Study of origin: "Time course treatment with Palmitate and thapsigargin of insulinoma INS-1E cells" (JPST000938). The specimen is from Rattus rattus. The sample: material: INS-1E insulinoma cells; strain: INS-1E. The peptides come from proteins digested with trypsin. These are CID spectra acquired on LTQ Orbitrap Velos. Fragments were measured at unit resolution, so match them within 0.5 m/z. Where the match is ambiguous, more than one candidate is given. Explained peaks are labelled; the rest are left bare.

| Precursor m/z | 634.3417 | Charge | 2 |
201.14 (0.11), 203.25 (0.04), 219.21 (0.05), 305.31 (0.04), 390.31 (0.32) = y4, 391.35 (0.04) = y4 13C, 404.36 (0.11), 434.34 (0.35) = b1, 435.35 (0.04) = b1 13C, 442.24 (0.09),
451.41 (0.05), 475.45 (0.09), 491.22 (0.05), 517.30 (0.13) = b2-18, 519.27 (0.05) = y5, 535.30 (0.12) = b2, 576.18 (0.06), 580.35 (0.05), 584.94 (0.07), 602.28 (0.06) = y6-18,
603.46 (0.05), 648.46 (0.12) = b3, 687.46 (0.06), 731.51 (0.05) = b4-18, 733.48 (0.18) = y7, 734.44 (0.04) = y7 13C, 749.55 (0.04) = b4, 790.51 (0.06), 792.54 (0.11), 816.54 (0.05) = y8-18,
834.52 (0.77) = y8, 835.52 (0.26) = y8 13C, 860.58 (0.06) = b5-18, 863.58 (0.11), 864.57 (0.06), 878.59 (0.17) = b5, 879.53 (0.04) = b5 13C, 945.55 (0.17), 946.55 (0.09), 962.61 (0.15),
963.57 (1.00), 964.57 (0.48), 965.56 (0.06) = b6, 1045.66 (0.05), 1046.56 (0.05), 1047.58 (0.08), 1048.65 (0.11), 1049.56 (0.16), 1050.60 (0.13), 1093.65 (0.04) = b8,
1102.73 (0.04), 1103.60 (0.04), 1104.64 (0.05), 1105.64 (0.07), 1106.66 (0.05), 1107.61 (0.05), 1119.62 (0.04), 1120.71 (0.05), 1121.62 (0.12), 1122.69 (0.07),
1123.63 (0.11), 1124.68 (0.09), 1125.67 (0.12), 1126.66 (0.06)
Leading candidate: (itraq8)-ETITESAGR
ID confidence: 0.99
Calculated monoisotopic mass: 1266.6722 Da | Error: -2.7 ppm | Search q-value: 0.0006 | From protein: Calcium load-activated calcium channel (Tmco1, Q5I0H4) | Position in protein: 55-63 | Residues the ladder does not order: A7-G8